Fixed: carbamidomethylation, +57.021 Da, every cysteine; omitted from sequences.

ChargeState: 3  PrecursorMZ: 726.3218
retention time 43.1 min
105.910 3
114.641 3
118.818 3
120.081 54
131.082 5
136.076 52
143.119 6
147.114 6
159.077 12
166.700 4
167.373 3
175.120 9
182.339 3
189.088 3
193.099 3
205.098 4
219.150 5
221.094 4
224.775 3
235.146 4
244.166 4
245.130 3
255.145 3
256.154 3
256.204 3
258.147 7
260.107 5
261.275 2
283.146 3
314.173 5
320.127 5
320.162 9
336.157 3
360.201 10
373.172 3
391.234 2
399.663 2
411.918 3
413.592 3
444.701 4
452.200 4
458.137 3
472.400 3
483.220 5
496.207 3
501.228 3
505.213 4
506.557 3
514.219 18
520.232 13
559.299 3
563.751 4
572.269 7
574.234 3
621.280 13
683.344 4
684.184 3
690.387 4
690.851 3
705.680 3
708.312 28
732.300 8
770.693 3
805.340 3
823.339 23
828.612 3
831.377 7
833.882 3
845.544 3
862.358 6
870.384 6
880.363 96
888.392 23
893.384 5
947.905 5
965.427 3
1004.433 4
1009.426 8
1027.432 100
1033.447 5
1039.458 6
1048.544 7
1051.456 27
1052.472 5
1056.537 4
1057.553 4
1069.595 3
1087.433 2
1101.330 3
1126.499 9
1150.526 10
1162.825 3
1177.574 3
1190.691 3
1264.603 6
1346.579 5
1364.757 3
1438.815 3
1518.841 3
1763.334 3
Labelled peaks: F immonium (120.08), a2 (131.08), Y immonium (136.08), b2 (159.08), y1 (175.12), int. ST (189.09), int. GY-CO (193.10), int. FG (205.10), int. GY (221.09), b3 (258.15), int. CV (260.11), int. FGD (320.13), int. VGY (320.16), y3 (360.20), b4 (373.17), b5-H2O (483.22), b5 (501.23), y9-H2O++ (505.21), y9++ (514.22), y4 (520.23), y10++ (563.75), b6 (572.27), y5 (621.28), y6 (708.31), b7 (732.30), y7 (823.34), b8 (831.38), y8-H2O (862.36), b9-H2O (870.38), y8 (880.36), b9 (888.39), y9-H2O (1009.43), y9 (1027.43), b10-H2O (1033.45), b10 (1051.46), y10 (1126.50), b11 (1150.53), y12 (1346.58)
Sequence: SAVDQACVGYVFGDSTCGQR (0.99)
Molecular formula: C89H137N27O33S2
Calculated monoisotopic mass: 2175.9314 Da
Mass error: +5.6 ppm
Explained intensity: 74%
Bond coverage: 17 of 19
Source protein: Sterol carrier protein 2 (SCP2, P22307)
Measured neutral mass: 2175.944 Da
Order not fixed by the main ion series: S1-A2, G18-Q19

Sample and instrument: Species: Homo sapiens. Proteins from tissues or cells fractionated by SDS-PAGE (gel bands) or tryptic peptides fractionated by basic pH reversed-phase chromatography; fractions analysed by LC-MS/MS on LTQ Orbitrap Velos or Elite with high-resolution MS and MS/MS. Sample conditions: clinical group: histologically normal; time: adult; material: liver; extract: basic reversed-phase peptide fractionation; method: basic reversed-phase fractionation, LTQ Orbitrap Velos; fraction: 04. How were the ions fragmented? By HCD.